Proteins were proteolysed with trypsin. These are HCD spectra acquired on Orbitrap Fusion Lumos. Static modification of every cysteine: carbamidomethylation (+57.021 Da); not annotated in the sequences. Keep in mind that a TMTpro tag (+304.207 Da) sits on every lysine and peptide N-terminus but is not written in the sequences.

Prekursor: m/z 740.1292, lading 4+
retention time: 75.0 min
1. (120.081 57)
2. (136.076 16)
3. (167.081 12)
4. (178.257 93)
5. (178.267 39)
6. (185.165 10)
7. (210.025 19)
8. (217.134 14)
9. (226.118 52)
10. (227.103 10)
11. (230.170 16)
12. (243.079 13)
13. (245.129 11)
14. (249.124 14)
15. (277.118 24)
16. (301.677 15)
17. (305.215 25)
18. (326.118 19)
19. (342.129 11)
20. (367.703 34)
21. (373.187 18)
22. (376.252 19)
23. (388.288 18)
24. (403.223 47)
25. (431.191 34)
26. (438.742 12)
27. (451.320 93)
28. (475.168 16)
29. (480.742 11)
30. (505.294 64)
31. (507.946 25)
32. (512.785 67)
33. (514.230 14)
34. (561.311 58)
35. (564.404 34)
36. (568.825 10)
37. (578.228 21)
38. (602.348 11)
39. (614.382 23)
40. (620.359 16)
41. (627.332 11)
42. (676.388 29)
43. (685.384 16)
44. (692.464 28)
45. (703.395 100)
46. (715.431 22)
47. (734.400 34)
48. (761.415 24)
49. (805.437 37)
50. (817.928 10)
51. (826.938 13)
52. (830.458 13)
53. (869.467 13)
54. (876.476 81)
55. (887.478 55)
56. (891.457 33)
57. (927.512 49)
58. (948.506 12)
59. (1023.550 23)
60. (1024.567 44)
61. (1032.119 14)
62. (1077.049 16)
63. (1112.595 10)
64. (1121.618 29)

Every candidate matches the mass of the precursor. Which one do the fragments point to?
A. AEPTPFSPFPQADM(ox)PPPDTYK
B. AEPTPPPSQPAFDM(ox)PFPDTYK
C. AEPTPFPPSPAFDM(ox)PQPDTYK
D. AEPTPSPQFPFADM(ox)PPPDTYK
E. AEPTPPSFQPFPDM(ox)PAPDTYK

Candidate D. Count of matched b and y ions: 13 for A, 9 for B, 9 for C, 15 for D and 9 for E.

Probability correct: 0.99
What each peak is:
- 451.320: y1 +K
- 614.382: y2 +Y
- 715.431: y3 +T
- 830.458: y4 +D
- 927.512: y5 +P
- 1024.567: y6 +P
- 512.785: y6^2
- 1121.618: y7 +P
- 561.311: y7^2
- 376.252: b1 +A
- 505.294: b2 +E
- 602.348: b3 +P
- 703.395: b4 +T
- 887.478: b6 +PS
- 1112.595: b8 +PQ
- 685.384: b4-H2O
- 869.467: b6-H2O
- 217.134: internal-FP-CO
- 226.118: internal-PQ
- 227.103: internal-EP
- 245.129: internal-FP
- 373.187: internal-PQF
- 431.191: internal-PFAD
- 578.228: internal-PFADM(ox)
- 120.081: immonium F
- 136.076: immonium Y
- 305.215: intact tag